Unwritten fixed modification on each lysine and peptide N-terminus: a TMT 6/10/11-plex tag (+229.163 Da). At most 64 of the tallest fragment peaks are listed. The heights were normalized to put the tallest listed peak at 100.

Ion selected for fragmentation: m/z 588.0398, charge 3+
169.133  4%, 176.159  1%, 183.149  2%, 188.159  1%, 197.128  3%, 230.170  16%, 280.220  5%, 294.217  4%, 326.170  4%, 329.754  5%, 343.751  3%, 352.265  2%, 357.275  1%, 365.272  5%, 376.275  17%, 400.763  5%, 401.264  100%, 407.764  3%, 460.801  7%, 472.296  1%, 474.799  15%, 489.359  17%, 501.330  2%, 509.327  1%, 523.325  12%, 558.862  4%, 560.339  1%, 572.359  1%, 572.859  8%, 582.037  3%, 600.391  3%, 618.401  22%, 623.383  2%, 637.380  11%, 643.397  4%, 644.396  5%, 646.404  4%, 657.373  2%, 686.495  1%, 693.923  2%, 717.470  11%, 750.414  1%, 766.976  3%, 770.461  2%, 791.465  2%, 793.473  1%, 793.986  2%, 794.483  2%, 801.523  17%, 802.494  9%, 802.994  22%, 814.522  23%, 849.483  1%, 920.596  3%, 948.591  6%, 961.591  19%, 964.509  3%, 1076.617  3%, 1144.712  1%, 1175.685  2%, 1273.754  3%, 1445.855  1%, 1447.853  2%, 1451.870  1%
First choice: KVDFPVELK
Match confidence: 99%
Mods: only the fixed ones
Formula: C75[13C]12H143N14[15N]3O20
Calculated monoisotopic mass: 1761.1009 Da
Error: -1.9 ppm
Bonds covered: 8 of 8
Source protein: ubiquitinyl hydrolase 1 (Usp10, Q9W0L7)
Precursor neutral mass: 1761.098 Da
Assignments:
- y1, 376.275
- y2, 489.359
- y3, 618.401
- y4, 717.470
- y5, 814.522
- y5^2+, 407.764
- y6, 961.591
- y7, 1076.617
- y8, 1175.685
- b1^2+, 294.217
- b2, 686.495
- b2^2+, 343.751
- b3, 801.523
- b3^2+, 401.264
- b4, 948.591
- b4^2+, 474.799
- b5^2+, 523.325
- b6, 1144.712
- b6^2+, 572.859
- b7, 1273.754
- b7^2+, 637.380
- b8^2+, 693.923
- y3-18, 600.391
- y6-18^2+, 472.296
- a4, 920.596
- precursor-18^3+, 582.037
- internal PV-28, 169.133
- internal PV, 197.128
- internal PVE, 326.170
- cleaved tag, 230.170

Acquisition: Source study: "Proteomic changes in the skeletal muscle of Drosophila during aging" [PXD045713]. Sample origin: Drosophila melanogaster. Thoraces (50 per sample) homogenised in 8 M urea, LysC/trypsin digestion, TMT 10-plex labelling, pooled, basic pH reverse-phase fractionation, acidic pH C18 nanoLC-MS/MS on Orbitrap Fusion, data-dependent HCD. Experimental condition: run type: fraction series; strain: w1118; material: thorax (skeletal muscle), male; mixed conditions: age 1 week and 8 weeks; fraction: 1. Protease for the digest: trypsin. Acquisition: HCD on Orbitrap Fusion.